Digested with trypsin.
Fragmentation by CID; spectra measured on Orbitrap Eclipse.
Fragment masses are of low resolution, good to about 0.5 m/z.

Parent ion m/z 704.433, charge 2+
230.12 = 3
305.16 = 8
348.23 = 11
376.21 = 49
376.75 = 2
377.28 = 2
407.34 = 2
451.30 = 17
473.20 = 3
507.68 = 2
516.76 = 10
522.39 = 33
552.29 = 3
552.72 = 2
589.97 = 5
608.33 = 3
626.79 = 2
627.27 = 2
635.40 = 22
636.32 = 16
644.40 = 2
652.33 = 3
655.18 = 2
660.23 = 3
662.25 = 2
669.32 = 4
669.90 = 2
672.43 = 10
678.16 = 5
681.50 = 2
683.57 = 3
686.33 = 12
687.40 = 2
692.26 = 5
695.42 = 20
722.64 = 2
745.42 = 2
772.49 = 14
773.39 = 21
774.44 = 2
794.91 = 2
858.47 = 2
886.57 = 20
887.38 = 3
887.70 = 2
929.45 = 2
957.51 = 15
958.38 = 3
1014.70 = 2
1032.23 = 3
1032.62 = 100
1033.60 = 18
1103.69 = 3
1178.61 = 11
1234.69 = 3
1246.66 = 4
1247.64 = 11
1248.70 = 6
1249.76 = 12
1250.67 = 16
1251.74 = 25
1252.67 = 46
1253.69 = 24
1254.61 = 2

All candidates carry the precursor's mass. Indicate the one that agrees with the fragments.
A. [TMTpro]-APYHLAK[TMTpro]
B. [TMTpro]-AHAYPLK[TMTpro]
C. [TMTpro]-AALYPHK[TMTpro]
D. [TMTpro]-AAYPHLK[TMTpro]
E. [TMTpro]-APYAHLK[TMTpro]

Pick A, [TMTpro]-APYHLAK[TMTpro].

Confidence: 99%
Labelled peaks: y1 (451.30), y2 (522.39), y3 (635.40), y4 (772.49), y6 (1032.62), y6 2+ (516.76), b1 (376.21), b2 (473.20), b3 (636.32), b4 (773.39), b5 (886.57), b6 (957.51), a1 (348.23), a3 (608.33), a5 (858.47), precursor-H2O 2+ (695.42), b4 isotope (774.44), b5 isotope (887.38), b6 isotope (958.38), y6 isotope (1033.60)